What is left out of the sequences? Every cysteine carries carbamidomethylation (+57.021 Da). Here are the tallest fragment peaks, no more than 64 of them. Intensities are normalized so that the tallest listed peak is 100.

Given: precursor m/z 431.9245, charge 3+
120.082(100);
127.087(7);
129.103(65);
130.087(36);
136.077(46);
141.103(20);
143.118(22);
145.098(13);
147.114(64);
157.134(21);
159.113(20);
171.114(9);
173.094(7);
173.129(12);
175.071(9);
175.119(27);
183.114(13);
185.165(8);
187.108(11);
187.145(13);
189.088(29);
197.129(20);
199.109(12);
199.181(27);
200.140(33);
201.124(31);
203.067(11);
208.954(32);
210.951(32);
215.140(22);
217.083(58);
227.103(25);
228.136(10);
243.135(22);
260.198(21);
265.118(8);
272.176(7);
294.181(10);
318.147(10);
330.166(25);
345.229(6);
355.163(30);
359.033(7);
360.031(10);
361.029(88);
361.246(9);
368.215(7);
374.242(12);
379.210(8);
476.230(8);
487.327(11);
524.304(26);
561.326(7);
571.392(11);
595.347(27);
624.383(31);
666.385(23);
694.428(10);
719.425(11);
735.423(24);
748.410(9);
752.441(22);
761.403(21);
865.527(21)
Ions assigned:
129.103  y1-H2O
147.114  y1
130.087  y1-NH3
624.383  y5
524.304  b5-H2O
330.166  int. SEL
735.423  y6-NH3
752.441  y6
260.198  y2
865.527  y7
159.113  a2
374.242  y3
187.108  b2
487.327  y4
379.210  int. IQH
368.215  y6-NH3++
First choice: VSELIQHLNIK
Est. probability: 99%
Not ruled out: nothing close
PTMs: none
Theoretical neutral mass: 1292.7452 Da
Neutral mass: 1292.752 Da
Order not shown by the fragments: V1-S2, E3-L4

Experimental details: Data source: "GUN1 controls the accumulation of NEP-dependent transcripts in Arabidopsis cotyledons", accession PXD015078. Source organism: Arabidopsis thaliana. Recorded for this sample: strain: Col-0; genotype: wild type; material: seedlings (cotyledons); treatment: lincomycin; time: 6 days after sowing; extract: soluble protein fraction. The proteins had been digested by trypsin. The peptides were measured on Q Exactive.